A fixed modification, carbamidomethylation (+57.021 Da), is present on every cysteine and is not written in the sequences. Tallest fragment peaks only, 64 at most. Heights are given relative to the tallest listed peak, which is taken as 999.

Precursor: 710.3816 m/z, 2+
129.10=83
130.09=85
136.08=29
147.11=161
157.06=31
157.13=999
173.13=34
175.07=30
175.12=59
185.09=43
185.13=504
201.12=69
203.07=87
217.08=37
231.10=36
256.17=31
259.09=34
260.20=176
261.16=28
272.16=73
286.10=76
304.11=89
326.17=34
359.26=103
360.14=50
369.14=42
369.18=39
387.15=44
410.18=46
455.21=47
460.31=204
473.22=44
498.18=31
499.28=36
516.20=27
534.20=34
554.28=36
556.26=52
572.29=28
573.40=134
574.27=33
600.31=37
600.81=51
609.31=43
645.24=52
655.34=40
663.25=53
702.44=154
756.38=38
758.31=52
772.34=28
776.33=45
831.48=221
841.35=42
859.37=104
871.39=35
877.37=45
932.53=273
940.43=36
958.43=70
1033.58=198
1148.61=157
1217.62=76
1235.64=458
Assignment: ALSDTTEELTVIK (prob. 99%)
PTMs: none
Chemical formula: C61H106N14O24
Calculated monoisotopic mass: 1418.7504 Da
Precursor mass error: -1.3 ppm
Share of listed intensity explained: 77%
Cleavages seen: 11 of 12
From protein: Solute carrier family 2, facilitated glucose transporter member 12 (SLC2A12, Q8TD20)
Taxon: Homo sapiens
Stretches of unproven order: A1-L2
Annotated peaks: 147.11: y1; 260.20: y2; 359.26: y3; 460.31: y4; 573.40: y5; 702.44: y6; 831.48: y7; 932.53: y8; 1033.58: y9; 1148.61: y10; 1235.64: y11; 185.13: b2; 272.16: b3; 129.10: y1-18; 130.09: y1-17; 1217.62: y11-18; 609.31: y11-18(2+); 369.18: b4-18; 157.13: a2; 173.13: int. LS-28; 175.07: int. SD-28; 201.12: int. LS; 203.07: int. SD; 217.08: int. DT; 231.10: int. TE; 259.09: int. EE; 286.10: int. SDT-18; 304.11: int. SDT; 360.14: int. TEE; 473.22: int. TEEL

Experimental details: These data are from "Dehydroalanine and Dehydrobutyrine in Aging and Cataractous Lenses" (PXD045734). Sample source (organism): Homo sapiens. Digested with trypsin. Spectra from Q Exactive, fragmentation method HCD.